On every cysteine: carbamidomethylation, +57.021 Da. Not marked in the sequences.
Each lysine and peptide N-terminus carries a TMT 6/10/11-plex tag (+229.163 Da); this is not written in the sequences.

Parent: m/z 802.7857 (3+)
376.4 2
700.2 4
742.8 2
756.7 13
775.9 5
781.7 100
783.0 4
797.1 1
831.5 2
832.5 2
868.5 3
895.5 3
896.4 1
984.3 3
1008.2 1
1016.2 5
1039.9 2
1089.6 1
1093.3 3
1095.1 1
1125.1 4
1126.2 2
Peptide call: VAASIGNAQKLPM[+15.9949]CDK [0.90]
Modified residues: oxidation on M13 | Formula: C95[13C]12H183N24[15N]3O30S2 | Calculated mass: 2405.3379 Da | Explained intensity: 19% | Bonds covered: 5 of 15 | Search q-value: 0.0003 | Source protein: PDZ and LIM domain protein 1 (PDLIM1, O00151) | Organism: Homo sapiens | Neutral mass: 2405.335 Da
Fragment ions:
b10²⁺: 700.2
b11²⁺: 756.7
y11²⁺: 868.5
y5: 895.5
y5 isotope: 896.4
b15²⁺: 1016.2
y15²⁺: 1039.9

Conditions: Sample origin: Homo sapiens. Sample conditions: fraction: 18. Cleaved with trypsin. Fragmentation: CID; instrument: Orbitrap Fusion Lumos. Low-resolution MS/MS; allow 0.5 m/z on fragment masses.